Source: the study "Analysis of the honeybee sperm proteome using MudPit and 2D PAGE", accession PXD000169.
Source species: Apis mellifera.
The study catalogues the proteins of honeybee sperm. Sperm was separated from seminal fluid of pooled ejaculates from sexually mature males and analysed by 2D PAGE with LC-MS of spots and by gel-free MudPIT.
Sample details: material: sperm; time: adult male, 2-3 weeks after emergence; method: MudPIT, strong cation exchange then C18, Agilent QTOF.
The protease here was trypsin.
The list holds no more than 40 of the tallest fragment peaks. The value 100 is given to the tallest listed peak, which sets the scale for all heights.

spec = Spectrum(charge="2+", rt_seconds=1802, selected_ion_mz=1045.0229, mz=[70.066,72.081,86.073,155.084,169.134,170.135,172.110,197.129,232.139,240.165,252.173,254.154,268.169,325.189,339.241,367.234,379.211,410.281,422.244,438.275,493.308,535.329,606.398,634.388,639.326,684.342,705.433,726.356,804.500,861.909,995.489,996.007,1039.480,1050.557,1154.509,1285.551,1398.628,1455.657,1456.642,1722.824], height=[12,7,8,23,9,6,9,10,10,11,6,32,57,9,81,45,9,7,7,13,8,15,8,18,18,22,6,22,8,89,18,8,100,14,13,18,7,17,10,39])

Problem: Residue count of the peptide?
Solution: Its length is 20 residues.

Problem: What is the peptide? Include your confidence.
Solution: VPGLPGLGLMDPSESPYFGR (confidence 0.99)

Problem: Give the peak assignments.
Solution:
mz,ion
1039.48,y9
861.91,y16++
339.24,a4
268.17,internal-PGL
367.23,b4
1722.82,y16
254.15,b3
155.08,internal-PG
726.36,y6
634.39,b7
1285.55,y11
995.49,y19++
639.33,y5
1455.66,y13
535.33,internal-PGLPGL
1050.56,b11
438.28,internal-PGLGL
1154.51,y10
70.07,immonium P
1456.64,y13 isotope
232.14,y2
197.13,b2
169.13,a2
379.21,y3
325.19,internal-GLPG
606.40,a7
804.50,b9
996.01,y19++ isotope
72.08,immonium V
1398.63,y12
422.24,internal-PGLPG